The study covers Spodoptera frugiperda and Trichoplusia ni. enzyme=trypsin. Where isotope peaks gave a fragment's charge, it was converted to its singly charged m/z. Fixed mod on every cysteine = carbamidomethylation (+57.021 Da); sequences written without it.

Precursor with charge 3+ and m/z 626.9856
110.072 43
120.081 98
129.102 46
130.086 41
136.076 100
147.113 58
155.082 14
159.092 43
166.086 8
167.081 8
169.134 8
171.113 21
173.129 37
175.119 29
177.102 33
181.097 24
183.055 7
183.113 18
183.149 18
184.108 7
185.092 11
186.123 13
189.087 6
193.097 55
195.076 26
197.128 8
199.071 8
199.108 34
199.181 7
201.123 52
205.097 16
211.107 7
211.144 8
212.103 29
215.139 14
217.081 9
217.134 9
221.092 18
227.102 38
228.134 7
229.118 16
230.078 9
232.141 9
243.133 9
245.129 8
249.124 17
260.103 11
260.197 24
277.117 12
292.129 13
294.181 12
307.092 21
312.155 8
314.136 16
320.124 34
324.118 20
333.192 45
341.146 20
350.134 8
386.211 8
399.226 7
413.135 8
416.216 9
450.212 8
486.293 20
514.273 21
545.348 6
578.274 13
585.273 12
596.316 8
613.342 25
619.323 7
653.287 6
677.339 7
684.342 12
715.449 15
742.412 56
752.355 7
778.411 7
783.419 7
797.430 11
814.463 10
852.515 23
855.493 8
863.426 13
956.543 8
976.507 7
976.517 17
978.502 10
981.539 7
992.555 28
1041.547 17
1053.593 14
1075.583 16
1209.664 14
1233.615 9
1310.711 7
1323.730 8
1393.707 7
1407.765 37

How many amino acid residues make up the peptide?
16 residues.

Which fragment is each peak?
110.072	H immonium
129.102	y1-H2O
130.086	y1-NH3
147.113	y1
159.092	W immonium
184.108	a2
195.076	b2-NH3
212.103	b2
314.136	internal-PTD
324.118	b3-NH3
333.192	y2
341.146	b3
545.348	y4
715.449	y6
852.515	y7
1209.664	y10
1310.711	y11
1407.765	y12

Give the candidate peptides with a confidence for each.
NPEMPTDIEHGILVWK (confidence 0.99)

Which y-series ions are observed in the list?
y1, y2, y4, y6, y7, y10, y11 and y12.